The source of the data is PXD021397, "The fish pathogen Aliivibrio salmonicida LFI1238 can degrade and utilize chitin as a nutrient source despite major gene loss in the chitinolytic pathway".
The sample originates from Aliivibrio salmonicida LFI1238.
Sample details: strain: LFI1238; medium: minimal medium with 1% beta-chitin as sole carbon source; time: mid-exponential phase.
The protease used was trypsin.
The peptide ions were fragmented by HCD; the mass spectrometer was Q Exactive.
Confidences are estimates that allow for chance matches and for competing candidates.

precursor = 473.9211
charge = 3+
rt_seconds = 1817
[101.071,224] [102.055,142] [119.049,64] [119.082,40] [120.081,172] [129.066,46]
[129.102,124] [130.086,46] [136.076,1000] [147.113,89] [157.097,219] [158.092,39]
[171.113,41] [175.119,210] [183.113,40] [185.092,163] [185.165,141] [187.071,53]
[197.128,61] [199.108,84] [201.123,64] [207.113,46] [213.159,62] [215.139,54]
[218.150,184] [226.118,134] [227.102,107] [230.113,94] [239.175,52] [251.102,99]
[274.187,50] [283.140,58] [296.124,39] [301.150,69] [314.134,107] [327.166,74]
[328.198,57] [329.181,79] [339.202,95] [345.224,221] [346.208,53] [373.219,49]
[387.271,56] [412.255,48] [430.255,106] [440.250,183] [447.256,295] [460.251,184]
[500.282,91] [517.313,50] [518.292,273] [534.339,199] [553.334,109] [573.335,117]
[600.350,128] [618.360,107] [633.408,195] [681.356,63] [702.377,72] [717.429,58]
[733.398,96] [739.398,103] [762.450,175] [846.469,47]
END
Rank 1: TPQLLADYATQAK
Certainty: 0.99
Mods: none
Theoretical neutral mass: 1418.7405 Da
Error: +0.7 ppm
Backbone bonds with an ion: 10 of 12
Source protein: N5-carboxyaminoimidazole ribonucleotide mutase (purE, B6EP27)
Location: 57-69
Taxon: Aliivibrio salmonicida
Measured neutral mass: 1418.741 Da
Residues the ladder does not order: T1-P2, A6-D7
Fragment matches:
101.071: immonium Q
129.102: y1-H2O
130.086: y1-NH3
136.076: immonium Y
147.113: y1
171.113: a2
199.108: b2
201.123: y2-NH3
218.150: y2
283.140: internal ATQ-H2O
301.150: internal ATQ
327.166: b3
328.198: y3-H2O
329.181: y3-NH3
339.202: internal PQL
346.208: y3
412.255: a4
440.250: b4
447.256: y4
500.282: y5-H2O
518.292: y5
553.334: b5
681.356: y6
739.398: b7
Apparently also in the isolation window: SPEVFLVR/2 at m/z 473.77, with y1 175.119, b2 185.092, y2 274.187, b3 314.134, y3 387.271, y4 534.339, y5 633.408, y6 762.450